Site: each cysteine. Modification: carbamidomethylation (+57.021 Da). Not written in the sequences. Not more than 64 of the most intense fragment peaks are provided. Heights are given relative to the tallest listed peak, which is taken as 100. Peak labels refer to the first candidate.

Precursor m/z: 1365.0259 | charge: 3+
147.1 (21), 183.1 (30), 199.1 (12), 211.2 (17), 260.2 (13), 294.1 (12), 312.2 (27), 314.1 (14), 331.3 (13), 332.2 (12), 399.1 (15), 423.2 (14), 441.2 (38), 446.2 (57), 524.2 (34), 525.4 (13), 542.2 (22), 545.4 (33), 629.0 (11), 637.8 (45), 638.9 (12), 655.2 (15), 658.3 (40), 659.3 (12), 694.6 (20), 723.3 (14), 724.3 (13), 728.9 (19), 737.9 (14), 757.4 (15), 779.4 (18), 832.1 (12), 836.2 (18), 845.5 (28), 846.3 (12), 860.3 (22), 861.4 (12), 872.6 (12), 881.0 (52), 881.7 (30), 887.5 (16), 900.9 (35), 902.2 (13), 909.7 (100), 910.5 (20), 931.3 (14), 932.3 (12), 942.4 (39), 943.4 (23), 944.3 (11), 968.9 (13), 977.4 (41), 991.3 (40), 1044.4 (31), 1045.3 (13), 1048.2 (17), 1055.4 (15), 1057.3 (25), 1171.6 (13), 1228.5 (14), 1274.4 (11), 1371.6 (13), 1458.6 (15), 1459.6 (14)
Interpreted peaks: -
Candidate: not identified
Precursor neutral mass: 4092.056 Da

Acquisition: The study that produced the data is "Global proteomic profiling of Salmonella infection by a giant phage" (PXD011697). This one is from Salmonella phage SPN3US. Sample conditions: material: cells; medium: M9CA medium with glucose. Protease: trypsin. These spectra were measured on Orbitrap Fusion Lumos. Fragments were measured at unit resolution, so match them within 0.5 m/z.